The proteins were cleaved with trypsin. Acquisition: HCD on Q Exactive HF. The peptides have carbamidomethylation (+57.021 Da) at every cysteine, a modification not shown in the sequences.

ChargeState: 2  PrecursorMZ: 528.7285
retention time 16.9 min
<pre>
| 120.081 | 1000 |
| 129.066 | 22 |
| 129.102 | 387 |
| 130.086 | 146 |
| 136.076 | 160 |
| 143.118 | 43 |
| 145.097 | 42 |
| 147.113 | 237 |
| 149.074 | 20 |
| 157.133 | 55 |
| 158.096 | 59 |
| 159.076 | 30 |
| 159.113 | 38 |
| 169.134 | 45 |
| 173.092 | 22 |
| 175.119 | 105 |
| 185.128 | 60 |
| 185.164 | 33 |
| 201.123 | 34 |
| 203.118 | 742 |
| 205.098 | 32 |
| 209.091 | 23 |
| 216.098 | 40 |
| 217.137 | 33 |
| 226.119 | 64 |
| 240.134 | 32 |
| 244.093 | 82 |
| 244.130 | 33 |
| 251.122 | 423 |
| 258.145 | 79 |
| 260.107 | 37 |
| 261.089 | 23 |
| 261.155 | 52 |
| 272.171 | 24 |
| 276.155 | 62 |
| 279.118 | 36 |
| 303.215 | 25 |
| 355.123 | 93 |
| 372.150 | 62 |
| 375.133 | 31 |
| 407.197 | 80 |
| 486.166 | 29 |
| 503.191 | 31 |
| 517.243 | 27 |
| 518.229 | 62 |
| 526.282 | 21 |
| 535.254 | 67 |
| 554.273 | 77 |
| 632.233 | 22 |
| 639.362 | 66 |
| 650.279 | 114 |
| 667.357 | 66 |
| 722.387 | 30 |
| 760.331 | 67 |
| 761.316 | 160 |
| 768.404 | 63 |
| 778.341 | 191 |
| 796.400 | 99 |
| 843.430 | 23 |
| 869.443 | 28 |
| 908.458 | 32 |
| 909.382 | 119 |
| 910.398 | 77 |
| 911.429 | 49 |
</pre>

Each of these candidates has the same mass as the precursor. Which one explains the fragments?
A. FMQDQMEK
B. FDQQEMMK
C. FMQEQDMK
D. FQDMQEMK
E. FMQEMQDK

A fits best. How many b and y ions match? 8 for A, 2 for B, 5 for C, 4 for D and 5 for E.

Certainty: 99%
Peak labels: [(147.11, "y(1) +K"), (276.16, "y(2) +E"), (407.20, "y(3) +M"), (535.25, "y(4) +Q"), (650.28, "y(5) +D"), (778.34, "y(6) +Q"), (909.38, "y(7) +M"), (279.12, "b(2) +FM"), (129.10, "y(1)-H2O"), (130.09, "y(1)-NH3"), (258.15, "y(2)-H2O"), (517.24, "y(4)-H2O"), (518.23, "y(4)-NH3"), (760.33, "y(6)-H2O"), (761.32, "y(6)-NH3"), (251.12, "a(2)"), (216.10, "QD-CO internal"), (244.09, "QD internal"), (260.11, "MQ internal"), (261.09, "ME internal"), (372.15, "QDQ internal"), (375.13, "MQD internal"), (503.19, "MQDQ internal"), (120.08, "Imm-F")]